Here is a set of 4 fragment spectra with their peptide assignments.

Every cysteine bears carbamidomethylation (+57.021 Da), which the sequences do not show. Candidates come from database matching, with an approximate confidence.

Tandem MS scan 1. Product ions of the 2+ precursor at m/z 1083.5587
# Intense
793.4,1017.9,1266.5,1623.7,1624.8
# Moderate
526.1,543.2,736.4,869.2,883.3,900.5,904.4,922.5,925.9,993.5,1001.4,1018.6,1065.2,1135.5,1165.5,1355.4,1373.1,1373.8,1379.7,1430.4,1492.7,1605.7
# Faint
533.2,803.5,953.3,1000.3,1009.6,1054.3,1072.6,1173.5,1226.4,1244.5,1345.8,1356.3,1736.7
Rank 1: SDINLPFITATAEGPQHLEL (99%)
Elemental formula: C97H152N24O32
Peptide ends: one end was not made by the enzyme
Fragment assignments:
- 526.1: b5-NH3
- 543.2: b5
- 736.4: y6
- 793.4: y7
- 803.5: y15-H2O^2
- 869.2: y16^2
- 883.3: b8-NH3
- 900.5: b8
- 904.4: y8-H2O
- 922.5: y8
- 993.5: y9
- 1001.4: b9
- 1017.9: b19^2
- 1072.6: b10
- 1165.5: y11
- 1173.5: b11
- 1244.5: b12
- 1266.5: y12
- 1373.8: b13
- 1379.7: y13
- 1605.7: y15-H2O
- 1623.7: y15
- 1624.8: y15 iso1

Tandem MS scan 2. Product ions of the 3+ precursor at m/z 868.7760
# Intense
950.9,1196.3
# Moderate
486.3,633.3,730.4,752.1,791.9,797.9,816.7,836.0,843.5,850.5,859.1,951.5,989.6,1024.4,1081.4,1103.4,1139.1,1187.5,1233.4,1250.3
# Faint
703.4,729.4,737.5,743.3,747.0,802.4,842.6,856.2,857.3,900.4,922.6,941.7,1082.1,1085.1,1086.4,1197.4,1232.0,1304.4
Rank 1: VINDNFGIVEGLMTTVHSQTATQK with an M+1 precursor (85%)
Elemental formula: C112H183N31O38S
Organism: Anaerotignum neopropionicum
Fragment assignments:
- 703.4: b6
- 752.1: y14^2
- 797.9: y22^3
- 816.7: y15^2
- 843.5: b16-H2O^2
- 900.4: y8
- 922.6: y17^2
- 950.9: y18^2
- 1024.4: y19^2
- 1139.1: y21^2
- 1196.3: y22^2

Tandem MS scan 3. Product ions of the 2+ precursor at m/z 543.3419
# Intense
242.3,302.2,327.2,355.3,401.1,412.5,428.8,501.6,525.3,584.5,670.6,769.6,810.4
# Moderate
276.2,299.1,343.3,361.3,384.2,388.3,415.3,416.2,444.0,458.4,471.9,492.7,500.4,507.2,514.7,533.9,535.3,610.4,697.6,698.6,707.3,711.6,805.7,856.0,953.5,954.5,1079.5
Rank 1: FKVPVVVALN (98%)
Elemental formula: C53H88N12O12
Organism: Acetobacterium wieringae
Peptide ends: one end was not made by the enzyme
Fragment assignments:
- 276.2: b2
- 299.1: y3-H2O
- 416.2: y4
- 670.6: b6
- 711.6: y7
- 769.6: b7
- 810.4: y8
- 953.5: b9
- 954.5: b9 iso1

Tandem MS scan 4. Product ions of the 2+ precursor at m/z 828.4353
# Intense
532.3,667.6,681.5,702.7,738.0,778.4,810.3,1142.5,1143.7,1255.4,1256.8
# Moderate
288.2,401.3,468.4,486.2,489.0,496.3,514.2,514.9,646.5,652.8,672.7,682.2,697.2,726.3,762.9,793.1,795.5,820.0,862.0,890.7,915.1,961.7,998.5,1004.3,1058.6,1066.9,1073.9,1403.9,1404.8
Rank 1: TEGIIPAIESAHAIAY (99%)
Elemental formula: C75H118N18O24
Peptide ends: one end was not made by the enzyme
Fragment assignments:
- 288.2: b3
- 401.3: b4
- 486.2: a5
- 496.3: b5-H2O
- 514.2: b5
- 682.2: b7
- 702.7: b14^2
- 738.0: b15^2
- 795.5: b8
- 1142.5: y11
- 1255.4: y12
- 1403.9: b14

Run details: Species in the dataset: Acetobacterium wieringae and Anaerotignum neopropionicum DSM 3847. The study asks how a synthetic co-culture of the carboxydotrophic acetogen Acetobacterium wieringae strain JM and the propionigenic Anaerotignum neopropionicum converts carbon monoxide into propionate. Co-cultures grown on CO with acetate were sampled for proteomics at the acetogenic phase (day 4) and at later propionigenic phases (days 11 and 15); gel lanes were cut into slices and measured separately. For digestion, trypsin was used. Acquisition details: instrument LTQ Orbitrap, fragmentation CID. The fragment scans are low resolution (about ±0.5 m/z).